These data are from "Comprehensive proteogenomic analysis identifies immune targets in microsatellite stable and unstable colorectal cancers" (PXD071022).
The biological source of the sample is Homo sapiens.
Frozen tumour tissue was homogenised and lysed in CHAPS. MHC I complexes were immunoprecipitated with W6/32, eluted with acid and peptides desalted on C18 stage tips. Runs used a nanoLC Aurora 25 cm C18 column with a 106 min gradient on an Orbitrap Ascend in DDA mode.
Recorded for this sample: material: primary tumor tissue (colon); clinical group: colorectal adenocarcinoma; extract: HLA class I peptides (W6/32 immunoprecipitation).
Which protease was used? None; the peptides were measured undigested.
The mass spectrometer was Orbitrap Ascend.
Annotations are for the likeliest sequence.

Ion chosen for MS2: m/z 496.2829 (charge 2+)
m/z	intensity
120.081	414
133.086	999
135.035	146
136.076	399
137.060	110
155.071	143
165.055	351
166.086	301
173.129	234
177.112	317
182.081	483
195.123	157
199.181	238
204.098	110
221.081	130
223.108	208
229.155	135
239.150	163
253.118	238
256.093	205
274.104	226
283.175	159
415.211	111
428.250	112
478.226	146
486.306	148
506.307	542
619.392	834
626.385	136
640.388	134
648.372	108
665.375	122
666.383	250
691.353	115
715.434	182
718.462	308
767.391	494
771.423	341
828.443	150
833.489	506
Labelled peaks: 120.081 is imm. F, 256.093 is b3-H2O, 274.104 is b3, 506.307 is y4, 619.392 is y5, 718.462 is y6, 833.489 is y7
Interpretation: ASDVLARFL
Chance of being right: 99%
Modified residues: none
Chemical formula: C45H74N12O13
Monoisotopic mass: 990.5498 Da
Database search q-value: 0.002
Protein: Rho GTPase-activating protein 18 (ARHGAP18, Q8N392)
Location: 601-609
Order not fixed by the main ion series: A1-S2, A6-L9